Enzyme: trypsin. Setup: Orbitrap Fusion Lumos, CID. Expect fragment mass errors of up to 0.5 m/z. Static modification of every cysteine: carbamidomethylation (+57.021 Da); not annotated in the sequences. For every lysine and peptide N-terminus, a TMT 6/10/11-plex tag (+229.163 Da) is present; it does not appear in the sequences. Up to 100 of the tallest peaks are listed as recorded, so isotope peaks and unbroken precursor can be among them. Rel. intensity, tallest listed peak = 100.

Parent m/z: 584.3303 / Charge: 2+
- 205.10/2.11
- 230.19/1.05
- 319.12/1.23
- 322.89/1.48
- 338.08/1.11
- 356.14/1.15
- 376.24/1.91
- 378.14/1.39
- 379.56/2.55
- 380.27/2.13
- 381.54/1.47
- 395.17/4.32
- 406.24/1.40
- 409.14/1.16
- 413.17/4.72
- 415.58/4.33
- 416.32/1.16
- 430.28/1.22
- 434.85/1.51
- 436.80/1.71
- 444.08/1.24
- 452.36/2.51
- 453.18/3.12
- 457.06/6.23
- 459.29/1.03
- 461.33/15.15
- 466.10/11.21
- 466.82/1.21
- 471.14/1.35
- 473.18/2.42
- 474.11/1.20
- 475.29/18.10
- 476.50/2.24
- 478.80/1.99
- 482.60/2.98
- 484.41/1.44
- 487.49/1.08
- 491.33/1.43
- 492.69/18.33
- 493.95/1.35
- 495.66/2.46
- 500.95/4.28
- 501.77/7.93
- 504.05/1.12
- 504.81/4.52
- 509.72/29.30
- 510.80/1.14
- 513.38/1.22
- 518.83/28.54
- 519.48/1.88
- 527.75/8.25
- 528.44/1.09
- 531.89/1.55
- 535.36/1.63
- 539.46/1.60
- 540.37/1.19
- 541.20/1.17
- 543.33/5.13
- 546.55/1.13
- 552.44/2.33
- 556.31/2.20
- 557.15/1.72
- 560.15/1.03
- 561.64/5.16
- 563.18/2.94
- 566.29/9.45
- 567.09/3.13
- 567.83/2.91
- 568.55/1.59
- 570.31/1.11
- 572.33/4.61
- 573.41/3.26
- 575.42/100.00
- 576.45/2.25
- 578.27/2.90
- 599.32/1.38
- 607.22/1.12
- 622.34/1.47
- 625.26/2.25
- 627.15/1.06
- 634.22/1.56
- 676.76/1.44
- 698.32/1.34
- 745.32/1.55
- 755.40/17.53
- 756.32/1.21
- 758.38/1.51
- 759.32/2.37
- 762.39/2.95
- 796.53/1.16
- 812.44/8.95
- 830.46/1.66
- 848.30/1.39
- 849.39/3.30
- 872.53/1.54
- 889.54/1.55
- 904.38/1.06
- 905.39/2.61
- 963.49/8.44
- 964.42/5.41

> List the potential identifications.
VTLPDGHSL
How sure: secure, 99%

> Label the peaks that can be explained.
395.17 → y4-H2O
413.17 → y4
475.29 → b7²⁺
509.72 → b8-H2O²⁺
518.83 → b8²⁺
543.33 → b3
575.42 → prec-H2O²⁺
625.26 → y6
755.40 → b5
756.32 → b5 isotope
812.44 → b6

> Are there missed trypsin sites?
No missed sites.

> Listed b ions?
b3, b5, b6, b7 and b8.

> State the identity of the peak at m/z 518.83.
m/z: 518.83 | Ion: b8²⁺ | Description: the first 8 residues (VTLPDGHS), charge 2+

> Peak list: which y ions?
y4 and y6.